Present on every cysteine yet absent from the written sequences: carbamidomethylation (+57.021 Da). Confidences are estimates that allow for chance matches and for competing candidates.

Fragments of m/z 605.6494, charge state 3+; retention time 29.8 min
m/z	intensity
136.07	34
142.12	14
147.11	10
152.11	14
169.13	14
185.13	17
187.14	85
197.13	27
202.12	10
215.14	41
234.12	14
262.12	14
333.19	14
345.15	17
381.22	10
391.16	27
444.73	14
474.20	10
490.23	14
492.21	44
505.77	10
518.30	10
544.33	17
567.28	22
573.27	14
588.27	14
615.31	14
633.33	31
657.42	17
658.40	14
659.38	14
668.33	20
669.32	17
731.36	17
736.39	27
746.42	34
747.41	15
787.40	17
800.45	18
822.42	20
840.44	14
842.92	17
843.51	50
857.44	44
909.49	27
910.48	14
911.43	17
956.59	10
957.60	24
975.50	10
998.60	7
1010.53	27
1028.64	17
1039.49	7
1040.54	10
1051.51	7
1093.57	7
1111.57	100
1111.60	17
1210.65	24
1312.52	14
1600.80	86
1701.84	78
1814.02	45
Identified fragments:
136.07 → immonium Y
147.11 → y1
187.14 → a2
197.13 → b2-H2O
215.14 → b2
333.19 → y2
391.16 → int ENF
490.23 → int ENFV
505.77 → y8^2
518.30 → y4
588.27 → b5-NH3
633.33 → y5
736.39 → y12^2
746.42 → y6
787.40 → b7-H2O
842.92 → y14-NH3^2
909.49 → y7
1010.53 → y8
1051.51 → b9-H2O
1093.57 → y9-H2O
1111.57 → y9
1210.65 → y10
1600.80 → y13
1701.84 → y14
Interpretation: LTENFVTTYLDGKWK
Estimated probability: 0.99
Mods: none
Formula: C85H127N19O25
Mass error: +0.7 ppm
Bond coverage: 12 of 14

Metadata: Recorded for this sample: organism: Schwanniomyces etchellsii; strain: CECT 11406; material: yeast cells. Proteins were proteolysed with trypsin. Tandem mass spectra were obtained on TripleTOF 6600+.